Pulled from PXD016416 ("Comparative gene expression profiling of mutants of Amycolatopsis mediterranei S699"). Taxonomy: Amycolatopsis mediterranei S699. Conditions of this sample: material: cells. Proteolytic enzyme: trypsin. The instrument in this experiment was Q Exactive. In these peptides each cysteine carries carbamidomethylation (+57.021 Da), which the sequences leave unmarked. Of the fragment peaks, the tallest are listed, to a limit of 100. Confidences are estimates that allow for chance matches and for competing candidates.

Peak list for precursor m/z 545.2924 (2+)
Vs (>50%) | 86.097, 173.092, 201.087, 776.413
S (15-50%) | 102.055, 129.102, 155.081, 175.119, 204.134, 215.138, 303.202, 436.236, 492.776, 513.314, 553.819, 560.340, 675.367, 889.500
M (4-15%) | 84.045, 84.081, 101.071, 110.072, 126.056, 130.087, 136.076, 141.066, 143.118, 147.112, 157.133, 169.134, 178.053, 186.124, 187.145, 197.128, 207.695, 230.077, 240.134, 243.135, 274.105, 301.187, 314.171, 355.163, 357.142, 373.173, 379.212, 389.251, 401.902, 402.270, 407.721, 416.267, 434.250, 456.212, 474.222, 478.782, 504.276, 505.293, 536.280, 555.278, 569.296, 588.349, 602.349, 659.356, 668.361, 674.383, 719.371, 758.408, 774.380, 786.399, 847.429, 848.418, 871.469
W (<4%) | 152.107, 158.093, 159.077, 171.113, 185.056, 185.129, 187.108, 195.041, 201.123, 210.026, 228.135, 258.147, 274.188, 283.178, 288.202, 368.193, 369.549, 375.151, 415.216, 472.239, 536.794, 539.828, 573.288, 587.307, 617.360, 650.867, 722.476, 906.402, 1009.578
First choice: AELTDGTVVGK - confident, 99%
PTMs: none | Elemental formula: C46H80N12O18 | Calculated monoisotopic mass: 1088.5714 Da | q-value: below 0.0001 | Taxon: Amycolatopsis mediterranei | Order not fixed by the main ion series: A1-E2, G6-T7
Peaks accounted for: 201.087 is b2, 86.097 is imm(L/I), 173.092 is a2, 776.413 is y8, 675.367 is y7, 889.500 is y9, 303.202 is y3, 204.134 is y2, 560.340 is y6, 215.138 is int LT, 102.055 is imm(E), 129.102 is y1-H2O, 84.081 is imm(K-NH3), 187.145 is int LT-CO, 84.045 is imm(E-H2O), 147.112 is y1, 314.171 is b3, 197.128 is int LT-H2O, 402.270 is y4, 240.134 is int GTV-H2O, 373.173 is int DGTV, 243.135 is int EL, 130.087 is y1-NH3, 141.066 is int GT-H2O, 758.408 is y8-H2O, 186.124 is y2-H2O, 274.105 is int TDG, 415.216 is b4, 258.147 is int GTV, 201.123 is int TV, 375.151 is int TDGT, 159.077 is int GT, 187.108 is y2-NH3